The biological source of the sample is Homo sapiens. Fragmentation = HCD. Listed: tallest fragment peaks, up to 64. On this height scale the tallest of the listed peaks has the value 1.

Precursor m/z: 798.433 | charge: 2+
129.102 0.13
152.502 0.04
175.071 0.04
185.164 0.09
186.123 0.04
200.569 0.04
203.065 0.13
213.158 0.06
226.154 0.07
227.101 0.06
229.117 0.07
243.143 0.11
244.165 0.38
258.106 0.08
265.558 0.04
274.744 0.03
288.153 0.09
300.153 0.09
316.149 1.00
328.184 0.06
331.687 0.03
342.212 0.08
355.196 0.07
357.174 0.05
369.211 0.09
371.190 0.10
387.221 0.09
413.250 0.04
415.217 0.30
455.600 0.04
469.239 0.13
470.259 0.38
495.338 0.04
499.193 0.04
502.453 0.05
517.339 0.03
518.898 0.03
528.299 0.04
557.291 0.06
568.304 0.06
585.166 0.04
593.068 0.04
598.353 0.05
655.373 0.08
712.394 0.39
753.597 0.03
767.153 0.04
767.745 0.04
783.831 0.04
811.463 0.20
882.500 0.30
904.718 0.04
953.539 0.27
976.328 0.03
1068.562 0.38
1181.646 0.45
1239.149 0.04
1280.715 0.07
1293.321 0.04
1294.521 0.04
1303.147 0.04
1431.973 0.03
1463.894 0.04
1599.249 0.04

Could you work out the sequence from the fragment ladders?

Precursor neutral mass is 1594.851 Da (m/z 798.433, charge state 2+).

y fragments, read from the C-terminus, starting with one water and one proton (19.018):
y2 244.165: +225.147 = a gap (could be K + P, in either order)
y4 470.259: +226.094 = a gap (could be E + P, in either order)
y5 598.353: +128.094 = K
y6 655.373: +57.020 = G
y7 712.394: +57.021 = G
y8 811.463: +99.069 = V
y9 882.500: +71.037 = A
y10 953.539: +71.039 = A
y11 1068.562: +115.023 = D
y12 1181.646: +113.084 = L/I
y13 1280.715: +99.069 = V
Difference between MH+ and the last y ion: 315.14 = residues not identified by this step

b series (read from the N-terminus; start 1.007, a proton):
b2 203.065: +202.058 = a gap (could be A + M, or D + S, in either order)
b3 316.149: +113.084 = L/I
b4 415.217: +99.068 = V
b5 528.299: +113.082 = L/I

Reading, N- to C-terminus: <gap 202.058>LVLDAAVGGK<gap 226.094><gap 225.147> (unresolved stretches are given as masses). L = Leu or Ile.

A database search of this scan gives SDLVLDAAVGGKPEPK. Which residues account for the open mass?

SD accounts for the 202.058 gap (calc. 202.059).
PE accounts for the 226.094 gap (calc. 226.095).
PK accounts for the 225.147 gap (calc. 225.148).
Peptide mass: 1594.857 Da (calculated).

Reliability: very high
Explained peaks: y1-H2O at 129.102, a2 at 175.071, int(LV-CO) at 185.164, int(GK) at 186.123, b2 at 203.065, int(LV) at 213.158, y2-H2O at 226.154, int(PE) at 227.101, int(DL) at 229.117, int(GGK) at 243.143, y2 at 244.165, int(DAA) at 258.106, a3 at 288.153, int(LDA) at 300.153, b3 at 316.149, int(DLV) at 328.184, int(VGGK) at 342.212, y3-H2O at 355.196, int(DAAV) at 357.174, int(LDAA) at 371.190, a4 at 387.221, b4 at 415.217, y4 at 470.259, b5 at 528.299, y5 at 598.353, y6 at 655.373, y7 at 712.394, y8 at 811.463, y9 at 882.500, y10 at 953.539, y11 at 1068.562, y12 at 1181.646, y13 at 1280.715